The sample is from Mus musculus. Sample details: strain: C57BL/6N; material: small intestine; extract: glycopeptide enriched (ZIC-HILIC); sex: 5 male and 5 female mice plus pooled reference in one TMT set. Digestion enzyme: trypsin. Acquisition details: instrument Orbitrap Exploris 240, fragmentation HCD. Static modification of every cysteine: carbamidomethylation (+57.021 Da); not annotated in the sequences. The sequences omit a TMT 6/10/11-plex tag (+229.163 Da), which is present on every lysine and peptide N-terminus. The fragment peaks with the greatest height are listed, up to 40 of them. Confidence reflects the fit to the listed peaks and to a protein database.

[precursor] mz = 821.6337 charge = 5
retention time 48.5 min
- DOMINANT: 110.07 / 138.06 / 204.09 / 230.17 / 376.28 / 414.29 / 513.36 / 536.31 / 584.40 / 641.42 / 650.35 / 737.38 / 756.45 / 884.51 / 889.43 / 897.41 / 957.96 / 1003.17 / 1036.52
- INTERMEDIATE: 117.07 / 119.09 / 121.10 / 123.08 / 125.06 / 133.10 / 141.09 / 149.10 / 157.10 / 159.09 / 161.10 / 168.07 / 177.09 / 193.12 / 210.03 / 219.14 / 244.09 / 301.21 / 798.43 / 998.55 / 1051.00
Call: AIVAGDQNVEYKGTVWHKDCFTCSNCK (99%)
Molecular formula: C168[13C]16H287N43[15N]4O52S3
Calculated mass: 4103.0839 Da
Share of listed intensity explained: 65%
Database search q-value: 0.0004
Precursor neutral mass: 4103.132 Da
Order not shown by the fragments: E10-V15, K18-T22
Identified fragments:
376.28 y1
536.31 y2
650.35 y3
737.38 y4
897.41 y5
889.43 y10^2+
957.96 y11^2+
1051.00 y12^2+
1003.17 y18^3+
301.21 b1
414.29 b2
513.36 b3
584.40 b4
641.42 b5
756.45 b6
884.51 b7
998.55 b8
244.09 internal DQ
110.07 Imm-H
159.09 Imm-W
230.17 tag ion